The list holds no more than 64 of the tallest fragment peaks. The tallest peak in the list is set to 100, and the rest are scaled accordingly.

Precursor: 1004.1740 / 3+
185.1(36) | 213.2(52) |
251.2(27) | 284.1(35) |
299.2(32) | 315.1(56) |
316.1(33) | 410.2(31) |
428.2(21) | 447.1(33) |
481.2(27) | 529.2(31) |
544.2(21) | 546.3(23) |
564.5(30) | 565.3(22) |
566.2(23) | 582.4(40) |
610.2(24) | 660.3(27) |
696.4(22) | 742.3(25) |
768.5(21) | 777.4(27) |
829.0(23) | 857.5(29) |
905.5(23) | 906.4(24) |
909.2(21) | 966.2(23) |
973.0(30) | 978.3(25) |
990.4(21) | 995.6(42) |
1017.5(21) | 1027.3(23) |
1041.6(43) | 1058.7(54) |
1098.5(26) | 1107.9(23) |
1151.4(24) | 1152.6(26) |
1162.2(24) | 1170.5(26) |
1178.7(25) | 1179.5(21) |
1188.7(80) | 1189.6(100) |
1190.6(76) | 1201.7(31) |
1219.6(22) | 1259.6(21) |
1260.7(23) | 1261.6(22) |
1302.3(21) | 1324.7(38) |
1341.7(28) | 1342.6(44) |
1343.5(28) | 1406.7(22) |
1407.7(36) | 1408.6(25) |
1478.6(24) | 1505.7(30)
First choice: LVIANALTEDEGDYVFAPDAYNVTLPAK as its M+1 isotope, 60%; else LVIAN(deam)ALTEDEGDYVFAPDAYNVTLPAK, 15%; else other, 25%
The 1 Da shift has two readings: isotope or deamidation.
Neutral mass: 3009.500 Da (M+1 peak)
Matched peaks for the first candidate:
185.1(36) = a2 | 213.2(52) = b2 |
251.2(27) = n/a | 284.1(35) = n/a |
299.2(32) = n/a | 315.1(56) = y3 |
316.1(33) = n/a | 410.2(31) = y4-18 |
428.2(21) = y4 | 447.1(33) = n/a |
481.2(27) = n/a | 529.2(31) = y5 |
544.2(21) = n/a | 546.3(23) = y10^2 |
564.5(30) = n/a | 565.3(22) = n/a |
566.2(23) = n/a | 582.4(40) = b6 |
610.2(24) = n/a | 660.3(27) = n/a |
696.4(22) = n/a | 742.3(25) = y7 |
768.5(21) = a8 | 777.4(27) = n/a |
829.0(23) = n/a | 857.5(29) = n/a |
905.5(23) = y8 | 906.4(24) = n/a |
909.2(21) = n/a | 966.2(23) = n/a |
973.0(30) = n/a | 978.3(25) = n/a |
990.4(21) = n/a | 995.6(42) = n/a |
1017.5(21) = b19^2 | 1027.3(23) = n/a |
1041.6(43) = n/a | 1058.7(54) = n/a |
1098.5(26) = y20-18^2 | 1107.9(23) = y20^2 |
1151.4(24) = n/a | 1152.6(26) = b11-17 |
1162.2(24) = n/a | 1170.5(26) = y11-18 |
1178.7(25) = n/a | 1179.5(21) = n/a |
1188.7(80) = y11 | 1189.6(100) = n/a |
1190.6(76) = n/a | 1201.7(31) = n/a |
1219.6(22) = n/a | 1259.6(21) = y12 |
1260.7(23) = n/a | 1261.6(22) = n/a |
1302.3(21) = n/a | 1324.7(38) = b13-17 |
1341.7(28) = b13 | 1342.6(44) = y25^2 |
1343.5(28) = n/a | 1406.7(22) = y13 |
1407.7(36) = n/a | 1408.6(25) = n/a |
1478.6(24) = n/a | 1505.7(30) = y14

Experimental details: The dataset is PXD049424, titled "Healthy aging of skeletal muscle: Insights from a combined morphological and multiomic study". The biological material was derived from Homo sapiens. Sample conditions: material: skeletal muscle biopsy; clinical group: healthy (no neuromuscular disorder); extract: whole tissue protein lysate, tryptic digest. Digested with trypsin. Acquired on Orbitrap Fusion Lumos with HCD. Fragments were measured at unit resolution, so match them within 0.5 m/z.